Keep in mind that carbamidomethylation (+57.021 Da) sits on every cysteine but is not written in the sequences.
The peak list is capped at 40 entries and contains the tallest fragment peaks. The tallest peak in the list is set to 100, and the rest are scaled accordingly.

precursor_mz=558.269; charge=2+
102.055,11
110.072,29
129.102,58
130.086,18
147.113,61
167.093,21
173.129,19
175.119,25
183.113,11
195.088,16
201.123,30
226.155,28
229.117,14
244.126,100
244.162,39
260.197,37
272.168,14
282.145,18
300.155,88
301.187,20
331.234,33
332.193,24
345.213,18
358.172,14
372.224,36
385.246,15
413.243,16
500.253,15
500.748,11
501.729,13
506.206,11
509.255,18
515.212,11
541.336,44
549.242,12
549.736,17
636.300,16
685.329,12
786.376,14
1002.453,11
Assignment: LSETEASNHK (confidence 99%)
Modifications: none
Theoretical neutral mass: 1114.5255 Da
Explained intensity: 28%
Bonds covered: 5 of 9
Precursor neutral mass: 1114.523 Da
Peak annotations: 102.06 imm. E, 110.07 imm. H, 129.10 y1-H2O, 130.09 y1-NH3, 147.11 y1, 173.13 a2, 183.11 b2-H2O, 201.12 b2, 501.73 y9²⁺, 685.33 y6, 786.38 y7, 1002.45 y9

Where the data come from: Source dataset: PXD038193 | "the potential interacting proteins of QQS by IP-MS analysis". The material is from Arabidopsis thaliana. Sample conditions: material: anthers; time: flower stage 12-15; genotype: QQS overexpression (35S:QQS-Flag); extract: anti-FLAG immunoprecipitation. Enzyme: trypsin. Run on LTQ, fragmented with HCD.